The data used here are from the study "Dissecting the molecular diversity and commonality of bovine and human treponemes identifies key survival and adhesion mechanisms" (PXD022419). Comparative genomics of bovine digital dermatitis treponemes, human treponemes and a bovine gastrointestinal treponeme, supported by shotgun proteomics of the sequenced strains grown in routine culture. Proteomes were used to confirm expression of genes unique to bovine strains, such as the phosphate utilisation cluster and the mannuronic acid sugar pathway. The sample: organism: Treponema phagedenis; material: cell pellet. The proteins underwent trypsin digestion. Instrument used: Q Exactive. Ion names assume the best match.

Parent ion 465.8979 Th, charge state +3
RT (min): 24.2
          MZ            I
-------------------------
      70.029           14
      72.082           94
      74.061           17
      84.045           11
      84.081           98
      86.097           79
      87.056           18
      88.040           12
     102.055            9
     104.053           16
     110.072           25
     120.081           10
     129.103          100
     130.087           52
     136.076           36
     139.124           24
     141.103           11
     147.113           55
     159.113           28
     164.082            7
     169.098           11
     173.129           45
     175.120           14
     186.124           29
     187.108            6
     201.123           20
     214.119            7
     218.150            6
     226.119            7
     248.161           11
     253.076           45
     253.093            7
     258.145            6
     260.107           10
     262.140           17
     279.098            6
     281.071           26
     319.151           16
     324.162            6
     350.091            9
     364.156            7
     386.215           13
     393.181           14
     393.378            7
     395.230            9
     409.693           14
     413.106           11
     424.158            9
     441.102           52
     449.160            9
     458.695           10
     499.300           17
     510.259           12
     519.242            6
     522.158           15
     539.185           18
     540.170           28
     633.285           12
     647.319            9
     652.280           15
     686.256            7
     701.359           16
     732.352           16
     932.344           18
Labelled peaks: y1 147.11; y1^2 74.06; b2 214.12; y1-H2O 129.10; y1-NH3 130.09; y2-H2O 258.15; y6-NH3 701.36; a1 87.06; a2 186.12; imm V 72.08; imm E-H2O 84.05; imm K-NH3 84.08; imm D 88.04; imm E 102.06; imm Y 136.08
What it could be:
1. NVSVYDAEKNEK (tentative)